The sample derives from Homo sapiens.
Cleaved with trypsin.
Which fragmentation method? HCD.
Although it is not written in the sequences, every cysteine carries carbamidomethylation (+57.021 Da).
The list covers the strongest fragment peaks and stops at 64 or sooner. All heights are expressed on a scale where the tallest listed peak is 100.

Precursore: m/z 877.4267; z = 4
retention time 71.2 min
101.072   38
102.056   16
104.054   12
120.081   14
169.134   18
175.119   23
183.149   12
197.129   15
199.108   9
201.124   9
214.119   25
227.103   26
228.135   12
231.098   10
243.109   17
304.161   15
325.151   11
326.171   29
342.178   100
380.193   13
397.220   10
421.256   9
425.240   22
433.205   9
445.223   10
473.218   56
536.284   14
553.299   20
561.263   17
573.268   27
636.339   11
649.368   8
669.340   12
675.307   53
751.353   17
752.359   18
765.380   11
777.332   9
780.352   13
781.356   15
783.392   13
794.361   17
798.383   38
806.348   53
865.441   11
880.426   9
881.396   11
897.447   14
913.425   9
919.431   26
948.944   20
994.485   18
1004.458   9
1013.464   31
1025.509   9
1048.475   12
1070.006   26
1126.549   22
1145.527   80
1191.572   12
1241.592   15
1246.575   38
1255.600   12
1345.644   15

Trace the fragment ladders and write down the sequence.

With m/z 877.4267 and charge 4+, the precursor has a neutral mass of 3505.678 Da.

y ions read from the C-terminal end; the starting point is water plus a proton (19.018):
y1 175.119: +156.101 = R
y2 304.161: +129.042 = E
y3 433.205: +129.044 = E
y4 561.263: +128.058 = Q
y5 675.307: +114.044 = N
y6 806.348: +131.041 = M
y7 919.431: +113.083 = L/I
y8 1048.475: +129.044 = E
y9 1145.527: +97.052 = P
y10 1246.575: +101.048 = T
y11 1345.644: +99.069 = V
End of the y ladder to MH+: 2161.04 = a gap that this step does not resolve

b ladder from the N-terminus, baseline proton = 1.007:
b2 214.119: +213.112 = a gap, perhaps G + R, or N + V
b3 342.178: +128.059 = Q
b4 473.218: +131.040 = M
b6 669.340: +196.122 = a gap, perhaps P + V
b7 798.383: +129.043 = E
b8 897.447: +99.064 = V
b9 1025.509: +128.062 = Q
b10 1126.549: +101.040 = T
b11 1255.600: +129.051 = E

From b 1255.600, y 1345.644 and the neutral mass: 906.45 = a gap that this step does not resolve

So far the sequence reads [213.112]QM[196.122]EVQTE[906.45]VTPELMNQEER, with masses in place of the unread parts. Read L as L or I.

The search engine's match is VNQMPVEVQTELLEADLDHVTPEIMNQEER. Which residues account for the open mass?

213.112 = VN (calculated 213.111)
196.122 = PV (calculated 196.121)
906.45 = LLEADLDH (calculated 906.445)
Its calculated mass is 3505.670 Da, and the precursor gives 3505.678.

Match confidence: very high, 99%
Peak identities: 175.119 = y1 | 304.161 = y2 | 433.205 = y3 | 561.263 = y4 | 675.307 = y5 | 806.348 = y6 | 919.431 = y7 | 1048.475 = y8 | 1145.527 = y9 | 573.268 = y9^2 | 1246.575 = y10 | 1345.644 = y11 | 913.425 = y15^2 | 948.944 = y16^2 | 1013.464 = y17^2 | 1070.006 = y18^2 | 1241.592 = y21^2 | 214.119 = b2 | 342.178 = b3 | 473.218 = b4 | 669.340 = b6 | 798.383 = b7 | 897.447 = b8 | 1025.509 = b9 | 1126.549 = b10 | 1255.600 = b11 | 1004.458 = y17-H2O^2 | 325.151 = b3-NH3 | 781.356 = b7-NH3 | 880.426 = b8-NH3 | 445.223 = a4 | 169.134 = internal PV-CO | 197.129 = internal PV | 199.108 = internal TP | 201.124 = internal VT | 227.103 = internal PE | 228.135 = internal VQ | 231.098 = internal TE | 243.109 = internal NQ | 326.171 = internal PVE | 425.240 = internal PVEV | 553.299 = internal PVEVQ | 101.072 = immonium Q | 102.056 = immonium E | 104.054 = immonium M